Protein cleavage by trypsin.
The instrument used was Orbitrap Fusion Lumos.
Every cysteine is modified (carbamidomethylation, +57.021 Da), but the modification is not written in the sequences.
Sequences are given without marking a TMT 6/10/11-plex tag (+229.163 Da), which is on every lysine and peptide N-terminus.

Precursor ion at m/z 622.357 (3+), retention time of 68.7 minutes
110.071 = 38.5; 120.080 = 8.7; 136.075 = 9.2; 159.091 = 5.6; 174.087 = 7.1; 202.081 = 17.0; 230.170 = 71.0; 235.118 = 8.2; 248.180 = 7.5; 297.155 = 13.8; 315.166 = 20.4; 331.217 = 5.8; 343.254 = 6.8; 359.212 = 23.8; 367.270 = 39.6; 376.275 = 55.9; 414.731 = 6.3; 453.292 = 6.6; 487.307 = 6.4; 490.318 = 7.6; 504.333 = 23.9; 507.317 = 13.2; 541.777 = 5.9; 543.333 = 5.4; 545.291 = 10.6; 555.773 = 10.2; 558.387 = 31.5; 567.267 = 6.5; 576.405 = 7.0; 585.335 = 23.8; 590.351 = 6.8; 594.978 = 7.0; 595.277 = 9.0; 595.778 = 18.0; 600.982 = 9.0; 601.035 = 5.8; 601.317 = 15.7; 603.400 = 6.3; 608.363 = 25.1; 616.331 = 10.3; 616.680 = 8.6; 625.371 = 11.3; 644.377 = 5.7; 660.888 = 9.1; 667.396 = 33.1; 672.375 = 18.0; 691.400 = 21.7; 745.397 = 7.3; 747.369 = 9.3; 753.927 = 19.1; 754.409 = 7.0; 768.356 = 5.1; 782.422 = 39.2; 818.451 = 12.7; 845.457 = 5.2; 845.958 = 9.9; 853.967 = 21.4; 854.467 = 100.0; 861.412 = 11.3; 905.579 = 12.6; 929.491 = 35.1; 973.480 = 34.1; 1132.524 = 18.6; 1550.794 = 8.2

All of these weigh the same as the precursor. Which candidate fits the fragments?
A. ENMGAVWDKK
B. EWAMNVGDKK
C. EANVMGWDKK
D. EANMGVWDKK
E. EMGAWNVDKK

B
Matches (b and y ions) = 6 for A, 14 for B, 6 for C, 6 for D and 6 for E.

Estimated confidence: 99%
Matched peaks: 376.275 = y1, 367.270 = y2 2+, 905.579 = y4, 453.292 = y4 2+, 625.371 = y7 2+, 660.888 = y8 2+, 753.927 = y9 2+, 359.212 = b1, 545.291 = b2, 616.331 = b3, 747.369 = b4, 861.412 = b5, 1132.524 = b8, 745.397 = b9 2+, 331.217 = a1, 616.680 = prec-NH3 3+, 159.091 = immonium W, 230.170 = whole tag